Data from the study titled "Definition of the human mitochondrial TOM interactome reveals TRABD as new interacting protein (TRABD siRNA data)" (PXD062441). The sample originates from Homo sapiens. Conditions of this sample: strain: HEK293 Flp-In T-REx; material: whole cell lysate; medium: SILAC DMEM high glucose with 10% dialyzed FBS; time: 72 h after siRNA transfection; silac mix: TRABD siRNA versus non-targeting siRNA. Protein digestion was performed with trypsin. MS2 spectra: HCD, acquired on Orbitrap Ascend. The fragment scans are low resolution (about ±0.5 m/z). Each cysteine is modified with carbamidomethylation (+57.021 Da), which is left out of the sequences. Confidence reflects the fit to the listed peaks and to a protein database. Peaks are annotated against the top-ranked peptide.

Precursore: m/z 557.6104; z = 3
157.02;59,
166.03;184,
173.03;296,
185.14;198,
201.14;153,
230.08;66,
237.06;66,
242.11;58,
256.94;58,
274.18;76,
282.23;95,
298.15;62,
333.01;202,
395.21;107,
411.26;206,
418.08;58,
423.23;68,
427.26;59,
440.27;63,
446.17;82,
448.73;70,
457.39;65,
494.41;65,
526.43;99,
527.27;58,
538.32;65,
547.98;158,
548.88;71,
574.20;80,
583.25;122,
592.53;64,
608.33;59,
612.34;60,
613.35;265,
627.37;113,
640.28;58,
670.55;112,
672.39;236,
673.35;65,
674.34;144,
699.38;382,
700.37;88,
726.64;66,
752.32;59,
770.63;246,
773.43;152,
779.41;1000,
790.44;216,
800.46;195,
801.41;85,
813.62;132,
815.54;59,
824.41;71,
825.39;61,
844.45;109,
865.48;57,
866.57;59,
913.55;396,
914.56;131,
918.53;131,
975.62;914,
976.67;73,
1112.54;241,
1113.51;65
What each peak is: 779.41 [y13^2], 975.62 [y8], 699.38 [y12^2], 613.35 [y10^2], 1112.54 [y9], 790.44 [y6], 411.26 [y3], 185.14 [y1], 547.98 [y9-H2O^2], 773.43 [y6-NH3], 918.53 [y7], 627.37 [y5], 526.43 [y4], 446.17 [b4], 274.18 [b2], 976.67 [y8 13C], 1113.51 [y9 13C], 298.15 [y2]
Best candidate: ICGDIHGQYTDLLR(+10)
Confidence: 99%
Chemical formula: C65[13C]6H113N17[15N]4O23S
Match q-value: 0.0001
Protein match: Serine/threonine-protein phosphatase PP1-beta catalytic subunit (PPP1CB, P62140)
Observed mass: 1669.809 Da
Order not shown by the fragments: G3-D4